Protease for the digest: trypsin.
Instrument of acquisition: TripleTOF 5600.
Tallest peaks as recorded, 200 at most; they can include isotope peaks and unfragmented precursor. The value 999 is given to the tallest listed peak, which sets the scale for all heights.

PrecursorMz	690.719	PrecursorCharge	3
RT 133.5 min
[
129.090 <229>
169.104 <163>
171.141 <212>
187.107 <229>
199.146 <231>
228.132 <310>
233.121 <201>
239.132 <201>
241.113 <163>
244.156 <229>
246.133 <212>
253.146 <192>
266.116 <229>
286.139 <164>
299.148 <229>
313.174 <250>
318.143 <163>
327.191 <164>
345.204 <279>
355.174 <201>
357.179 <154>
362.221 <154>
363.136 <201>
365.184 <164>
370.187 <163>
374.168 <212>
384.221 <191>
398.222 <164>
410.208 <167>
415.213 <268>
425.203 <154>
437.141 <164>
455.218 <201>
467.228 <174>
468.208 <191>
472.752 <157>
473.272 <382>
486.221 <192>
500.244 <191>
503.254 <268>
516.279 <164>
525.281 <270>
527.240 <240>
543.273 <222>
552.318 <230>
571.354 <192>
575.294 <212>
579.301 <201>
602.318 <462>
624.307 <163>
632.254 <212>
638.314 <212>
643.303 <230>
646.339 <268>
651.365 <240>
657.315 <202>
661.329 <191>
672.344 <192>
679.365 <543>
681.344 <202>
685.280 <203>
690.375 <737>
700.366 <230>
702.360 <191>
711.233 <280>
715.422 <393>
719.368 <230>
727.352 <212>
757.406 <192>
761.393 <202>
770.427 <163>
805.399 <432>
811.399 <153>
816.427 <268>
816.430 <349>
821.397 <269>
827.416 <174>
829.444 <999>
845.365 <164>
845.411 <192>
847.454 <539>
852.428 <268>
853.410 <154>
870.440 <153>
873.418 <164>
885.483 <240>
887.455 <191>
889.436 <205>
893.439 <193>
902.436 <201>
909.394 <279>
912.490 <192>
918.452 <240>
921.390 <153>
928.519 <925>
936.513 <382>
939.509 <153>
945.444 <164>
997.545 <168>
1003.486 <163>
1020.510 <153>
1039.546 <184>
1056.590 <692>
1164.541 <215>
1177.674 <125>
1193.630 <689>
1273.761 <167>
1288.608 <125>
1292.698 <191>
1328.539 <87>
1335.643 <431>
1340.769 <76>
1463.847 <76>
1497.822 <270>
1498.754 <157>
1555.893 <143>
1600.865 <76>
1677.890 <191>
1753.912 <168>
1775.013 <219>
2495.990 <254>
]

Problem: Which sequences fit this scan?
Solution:
* VVPPNTGIVHQVNLENLAR (99%)

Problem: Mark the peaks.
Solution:
* 829.444 = y7
* 928.519 = y8
* 1056.590 = y9
* 1193.630 = y10
* 847.454 = b16-H2O 2+
* 602.318 = y5
* 715.422 = y6
* 473.272 = y4
* 936.513 = y17 2+
* 199.146 = b2
* 1292.698 = y11
* 1677.890 = y15
* 1039.546 = y9-NH3
* 997.545 = b10-NH3
* 939.509 = b18-H2O 2+